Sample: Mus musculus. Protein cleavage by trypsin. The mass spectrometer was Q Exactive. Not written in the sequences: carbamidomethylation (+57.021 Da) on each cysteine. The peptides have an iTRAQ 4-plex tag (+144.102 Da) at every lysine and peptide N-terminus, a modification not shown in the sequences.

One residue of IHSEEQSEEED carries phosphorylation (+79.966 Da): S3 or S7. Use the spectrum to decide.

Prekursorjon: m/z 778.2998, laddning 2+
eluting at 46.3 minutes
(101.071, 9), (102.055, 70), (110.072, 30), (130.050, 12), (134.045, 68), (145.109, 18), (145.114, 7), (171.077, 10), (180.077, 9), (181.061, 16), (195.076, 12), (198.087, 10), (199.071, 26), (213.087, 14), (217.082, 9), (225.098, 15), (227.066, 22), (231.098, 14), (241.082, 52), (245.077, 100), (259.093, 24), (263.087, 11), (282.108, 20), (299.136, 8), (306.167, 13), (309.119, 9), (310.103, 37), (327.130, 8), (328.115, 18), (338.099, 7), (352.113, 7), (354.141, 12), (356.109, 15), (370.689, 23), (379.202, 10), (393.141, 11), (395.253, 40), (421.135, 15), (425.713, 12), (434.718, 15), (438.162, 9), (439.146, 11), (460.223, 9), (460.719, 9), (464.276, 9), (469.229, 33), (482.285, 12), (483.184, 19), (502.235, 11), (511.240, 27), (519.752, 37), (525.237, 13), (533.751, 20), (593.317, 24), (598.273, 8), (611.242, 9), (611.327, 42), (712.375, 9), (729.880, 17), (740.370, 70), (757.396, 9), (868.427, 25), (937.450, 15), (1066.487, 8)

Evidence: b4 at 611.327, b5 at 740.370 and b6 at 868.427. Fits S7. Does not fit S3. The site of modification is S7; the peptide is IHSEEQS[+79.9663]EEED.

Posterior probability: 99%
Peak identities:
101.071  imm. Q
102.055  imm. E
110.072  imm. H
134.045  y1
145.109  whole tag
199.071  internal SE-H2O
217.082  internal SE
225.098  internal HS
231.098  internal EE-CO
241.082  internal EE-H2O
245.077  y2-H2O
259.093  internal EE
263.087  y2
354.141  internal HSE
370.689  b5++
395.253  b2
425.713  b6-H2O++
434.718  b6++
464.276  b3-H2O
469.229  b7-H3PO4++
482.285  b3
483.184  internal HSEE
533.751  b8-H3PO4++
593.317  b4-H2O
598.273  b9-H3PO4++
611.327  b4
712.375  a5
740.370  b5
868.427  b6
937.450  b7-H3PO4
1066.487  b8-H3PO4